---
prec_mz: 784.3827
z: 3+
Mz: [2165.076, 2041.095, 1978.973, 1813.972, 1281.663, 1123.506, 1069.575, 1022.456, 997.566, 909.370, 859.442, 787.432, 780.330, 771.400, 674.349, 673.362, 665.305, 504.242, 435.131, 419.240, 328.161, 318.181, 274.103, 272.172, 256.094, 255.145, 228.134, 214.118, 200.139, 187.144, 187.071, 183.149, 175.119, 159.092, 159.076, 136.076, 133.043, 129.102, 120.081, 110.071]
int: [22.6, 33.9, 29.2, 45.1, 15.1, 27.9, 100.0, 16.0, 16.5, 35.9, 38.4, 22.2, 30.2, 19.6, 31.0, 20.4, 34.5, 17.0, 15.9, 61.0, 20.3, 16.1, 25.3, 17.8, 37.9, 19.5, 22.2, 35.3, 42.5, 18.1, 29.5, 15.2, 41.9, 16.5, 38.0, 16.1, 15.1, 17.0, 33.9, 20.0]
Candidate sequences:
1. DASVTVRPTW[Oxidation]VTIEDMDFPR (95%)
2. DASVTVRP[Oxidation]TWVTIEDMDFPR (5%)
The peaks do not settle the modification site.
Calculated monoisotopic mass: 2350.1263 Da | Precursor mass error: -0.0 ppm | Explained intensity: 47% | Bond coverage: 11 of 19 | Observed mass: 2350.126 Da | Residues the ladder does not order: D1-A2, T5-V11, M16-D17
Ion assignments (best match): y3 (419.240); y1 (175.119); a2 (159.076); b3-H2O (256.094); y7 (909.370); y5 (665.305); imm(F) (120.081); y6 (780.330); b2 (187.071); y16 (1978.973); y9 (1123.506); b3 (274.103); y18 (2165.076); y2-NH3 (255.145); y2 (272.172); int TW[Oxidation]VT (504.242); imm(W) (159.092); y8 (1022.456)

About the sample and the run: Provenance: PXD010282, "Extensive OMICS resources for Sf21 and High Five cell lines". Species listed for the study: Spodoptera frugiperda and Trichoplusia ni. Conditions of this sample: strain: Sf21; material: cells; extract: tryptic peptides, high pH reversed-phase prefractionated; method: MaxQuant Andromeda peak list, HCD FTMS. Proteins were proteolysed with trypsin. Processing: isotope clusters collapsed and converted to charge 1; other peaks left as measured.